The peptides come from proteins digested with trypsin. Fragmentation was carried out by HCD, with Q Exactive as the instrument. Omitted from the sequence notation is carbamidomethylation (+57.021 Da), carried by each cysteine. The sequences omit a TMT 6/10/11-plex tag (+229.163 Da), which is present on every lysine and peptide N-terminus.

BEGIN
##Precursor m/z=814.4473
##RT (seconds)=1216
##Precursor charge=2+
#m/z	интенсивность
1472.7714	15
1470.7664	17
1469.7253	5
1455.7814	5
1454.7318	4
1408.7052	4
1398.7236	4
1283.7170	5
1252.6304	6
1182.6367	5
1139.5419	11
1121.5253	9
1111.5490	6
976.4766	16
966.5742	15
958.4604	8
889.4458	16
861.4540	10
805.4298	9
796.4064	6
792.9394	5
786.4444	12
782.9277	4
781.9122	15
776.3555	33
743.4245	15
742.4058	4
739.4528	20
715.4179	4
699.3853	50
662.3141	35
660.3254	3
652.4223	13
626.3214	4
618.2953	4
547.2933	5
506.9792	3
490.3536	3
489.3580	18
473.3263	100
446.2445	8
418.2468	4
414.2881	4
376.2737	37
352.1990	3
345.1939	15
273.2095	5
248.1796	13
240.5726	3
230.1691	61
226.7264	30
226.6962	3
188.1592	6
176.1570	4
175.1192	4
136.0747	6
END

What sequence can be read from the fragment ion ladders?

The precursor at m/z 814.4473 with charge 2+ has a neutral mass of 1626.880 Da.

y series from the C-terminal end, starting value H2O + H+ (19.018):
y1 376.2737: +357.2559 = K(+229.16)
y2 489.3580: +113.0843 = L/I
y3 652.4223: +163.0643 = Y
y4 739.4528: +87.0305 = S
y6 966.5742: +227.1214 = a gap that could be A + R, or L/I + N, or Q + V
y8 1182.6367: +216.0625 = a gap that could be D + T, or E + S
How far from the last y ion to MH+? 445.25 = a gap that could be D + T, or E + S, after taking off the terminal +229.16

The b ions, taken from the N-terminus, build up from a proton (1.007):
b1 345.1939: +344.1866 = D with the terminal +229.16
b2 446.2445: +101.0506 = T
b3 547.2933: +101.0488 = T
b4 662.3141: +115.0208 = D
b5 776.3555: +114.0414 = N
b6 889.4458: +113.0903 = L/I
b7 976.4766: +87.0308 = S
b8 1139.5419: +163.0653 = Y
b9 1252.6304: +113.0885 = L/I
Last b -> MH+ - H2O (whole peptide): 357.25 = K(+229.16)

The peptide matched here is DTTDNISYIK; its mass is calculated as 1626.887 Da. The mass differences alone cannot distinguish L from I.

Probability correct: 0.99
Assigned peaks:
* 230.1691 = whole tag
* 376.2737 = y1
* 662.3141 = b4
* 776.3555 = b5
* 739.4528 = y4
* 489.3580 = y2
* 976.4766 = b7
* 889.4458 = b6
* 966.5742 = y6
* 345.1939 = b1
* 652.4223 = y3
* 1139.5419 = b8
* 861.4540 = a6
* 805.4298 = precursor-H2O^2
* 1121.5253 = b8-H2O
* 958.4604 = b7-H2O
* 446.2445 = b2
* 1252.6304 = b9
* 136.0747 = immonium Y
* 1111.5490 = a8
* 1283.7170 = y9
* 547.2933 = b3
* 1182.6367 = y8
* 418.2468 = a2
* 490.3536 = y2 iso1